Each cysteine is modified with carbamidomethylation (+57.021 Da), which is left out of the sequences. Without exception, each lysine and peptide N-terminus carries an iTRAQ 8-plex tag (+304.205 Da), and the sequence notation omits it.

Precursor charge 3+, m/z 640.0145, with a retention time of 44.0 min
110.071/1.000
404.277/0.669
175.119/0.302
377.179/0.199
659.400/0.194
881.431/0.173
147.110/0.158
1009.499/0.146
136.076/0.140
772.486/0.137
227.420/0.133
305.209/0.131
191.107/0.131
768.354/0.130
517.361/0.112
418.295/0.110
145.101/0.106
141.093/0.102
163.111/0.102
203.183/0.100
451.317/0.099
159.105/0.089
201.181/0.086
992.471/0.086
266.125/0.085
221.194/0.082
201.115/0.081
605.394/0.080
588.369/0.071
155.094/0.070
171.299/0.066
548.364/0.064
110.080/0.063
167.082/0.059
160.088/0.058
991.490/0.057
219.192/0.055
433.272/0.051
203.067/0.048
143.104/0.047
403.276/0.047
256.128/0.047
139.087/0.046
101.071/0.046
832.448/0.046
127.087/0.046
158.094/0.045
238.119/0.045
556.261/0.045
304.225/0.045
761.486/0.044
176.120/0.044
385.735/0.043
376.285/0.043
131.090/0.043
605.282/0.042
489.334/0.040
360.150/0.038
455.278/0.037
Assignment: VPSAIHQLYLDSN[Deamidated]R
Match confidence: 98%
Could also be: -
Precursor mass error: -2.4 ppm; Matched intensity: 58%; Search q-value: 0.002; Organism: Capra hircus; Order taken from the database: P2-S3, L10-D11, S12-N13
Fragment annotation:
101.071	Imm-Q
110.071	Imm-H
136.076	Imm-Y
158.094	y1-NH3
175.119	y1
203.067	int DS
238.119	int PSA-H2O
256.128	int PSA
266.125	int HQ
360.150	y3-NH3
376.285	a1
377.179	y3
404.277	b1
455.278	b6++
588.369	b3
605.282	y5
659.400	b4
768.354	y6
772.486	b5
881.431	y7
991.490	y8-H2O
992.471	y8-NH3
1009.499	y8

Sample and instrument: Species: Capra hircus. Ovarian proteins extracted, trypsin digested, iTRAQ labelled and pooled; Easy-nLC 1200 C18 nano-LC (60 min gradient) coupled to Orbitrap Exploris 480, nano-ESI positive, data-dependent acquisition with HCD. Sample conditions: strain: Anhui white goat; material: ovary; itraq mix: prepubertal and pubertal ovaries. The sample was digested using trypsin.